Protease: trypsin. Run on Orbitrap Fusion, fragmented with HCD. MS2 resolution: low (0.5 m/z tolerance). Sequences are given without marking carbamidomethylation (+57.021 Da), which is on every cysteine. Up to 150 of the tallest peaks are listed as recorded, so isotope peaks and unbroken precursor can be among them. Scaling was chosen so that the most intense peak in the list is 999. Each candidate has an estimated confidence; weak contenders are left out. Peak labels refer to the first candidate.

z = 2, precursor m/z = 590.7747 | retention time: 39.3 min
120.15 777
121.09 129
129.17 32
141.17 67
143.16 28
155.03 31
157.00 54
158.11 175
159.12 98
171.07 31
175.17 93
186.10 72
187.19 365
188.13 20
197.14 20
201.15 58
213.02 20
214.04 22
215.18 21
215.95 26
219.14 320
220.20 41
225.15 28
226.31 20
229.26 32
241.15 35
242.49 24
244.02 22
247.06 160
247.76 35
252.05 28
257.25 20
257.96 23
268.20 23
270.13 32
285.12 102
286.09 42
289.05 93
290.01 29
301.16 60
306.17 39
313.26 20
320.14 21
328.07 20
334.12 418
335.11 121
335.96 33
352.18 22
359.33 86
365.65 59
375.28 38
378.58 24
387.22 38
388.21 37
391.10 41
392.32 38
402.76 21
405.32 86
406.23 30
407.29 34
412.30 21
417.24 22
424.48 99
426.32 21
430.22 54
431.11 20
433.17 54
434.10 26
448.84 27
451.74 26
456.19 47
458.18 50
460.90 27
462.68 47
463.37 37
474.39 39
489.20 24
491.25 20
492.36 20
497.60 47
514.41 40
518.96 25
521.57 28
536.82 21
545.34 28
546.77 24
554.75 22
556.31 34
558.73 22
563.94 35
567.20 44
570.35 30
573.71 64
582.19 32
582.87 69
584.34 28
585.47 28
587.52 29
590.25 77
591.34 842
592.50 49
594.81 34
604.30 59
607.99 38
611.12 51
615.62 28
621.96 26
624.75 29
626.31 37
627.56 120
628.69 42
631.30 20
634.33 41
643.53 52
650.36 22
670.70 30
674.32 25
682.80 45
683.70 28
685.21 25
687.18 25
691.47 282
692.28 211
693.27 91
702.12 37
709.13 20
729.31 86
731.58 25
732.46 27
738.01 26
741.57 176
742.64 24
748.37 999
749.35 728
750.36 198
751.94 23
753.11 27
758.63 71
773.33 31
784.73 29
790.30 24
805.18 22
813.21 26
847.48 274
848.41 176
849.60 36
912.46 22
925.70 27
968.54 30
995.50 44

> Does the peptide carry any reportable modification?
No reportable modification.

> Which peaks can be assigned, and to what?
* 120.15 = imm(F)
* 158.11 = y1-NH3
* 175.17 = y1
* 187.19 = b2
* 306.17 = a3
* 334.12 = b3
* 359.33 = y3
* 405.32 = a4
* 424.48 = y8²⁺
* 433.17 = b4
* 474.39 = y4
* 634.33 = y5
* 691.47 = y6
* 748.37 = y7
* 847.48 = y8
* 848.41 = y8+i

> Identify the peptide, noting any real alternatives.
GEFVGGCDIAR
How sure: 0.99

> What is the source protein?
Glutaredoxin (BK022_05610, A0A1S1P8B7), residues 78 to 88 (not unique: other genes encoding it, 1).

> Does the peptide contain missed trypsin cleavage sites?
None were missed.

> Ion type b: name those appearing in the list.
b2, b3 and b4.

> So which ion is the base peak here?
m/z 748.37 is due to y7, that is, the last 7 residues (GGCDIAR), charge 1+.